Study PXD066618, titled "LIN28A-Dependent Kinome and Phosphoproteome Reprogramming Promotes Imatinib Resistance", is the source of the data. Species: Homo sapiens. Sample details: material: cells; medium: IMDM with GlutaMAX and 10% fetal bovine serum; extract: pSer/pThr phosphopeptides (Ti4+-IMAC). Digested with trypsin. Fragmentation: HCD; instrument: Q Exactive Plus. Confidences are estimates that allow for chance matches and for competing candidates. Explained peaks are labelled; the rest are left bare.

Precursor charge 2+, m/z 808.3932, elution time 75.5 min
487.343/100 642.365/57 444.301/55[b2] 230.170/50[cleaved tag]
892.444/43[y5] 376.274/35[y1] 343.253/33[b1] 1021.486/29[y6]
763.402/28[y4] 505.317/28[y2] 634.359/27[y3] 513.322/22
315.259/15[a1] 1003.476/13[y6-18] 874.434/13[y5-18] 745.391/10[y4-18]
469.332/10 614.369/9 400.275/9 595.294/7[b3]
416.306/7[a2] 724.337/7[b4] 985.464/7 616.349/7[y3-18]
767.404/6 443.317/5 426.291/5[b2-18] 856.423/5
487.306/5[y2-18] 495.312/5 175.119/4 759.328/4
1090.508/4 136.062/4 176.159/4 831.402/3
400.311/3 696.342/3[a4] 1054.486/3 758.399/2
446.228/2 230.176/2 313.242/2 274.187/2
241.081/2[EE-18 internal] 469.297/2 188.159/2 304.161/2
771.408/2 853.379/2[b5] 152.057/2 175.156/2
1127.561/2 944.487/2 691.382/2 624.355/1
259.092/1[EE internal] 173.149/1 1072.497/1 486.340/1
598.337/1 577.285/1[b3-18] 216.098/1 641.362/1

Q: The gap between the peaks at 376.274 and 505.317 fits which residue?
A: For a gap of 129.043, the match is glutamate (E), with residue mass 129.043.

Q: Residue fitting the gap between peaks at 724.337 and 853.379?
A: Observed 129.042, residue mass 129.043, matched to glutamate (E).

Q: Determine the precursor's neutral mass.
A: From (m/z − 1.00728) × 2 we get 1614.772 Da.

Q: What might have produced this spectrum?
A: (tmt)-LTC(triox)EEEEEK(tmt)
Confidence: fairly high

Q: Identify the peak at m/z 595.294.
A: m/z 595.294 is identified as b3, representing the first 3 residues (LTC), charge 1+.

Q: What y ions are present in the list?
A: y1, y2, y3, y4, y5 and y6.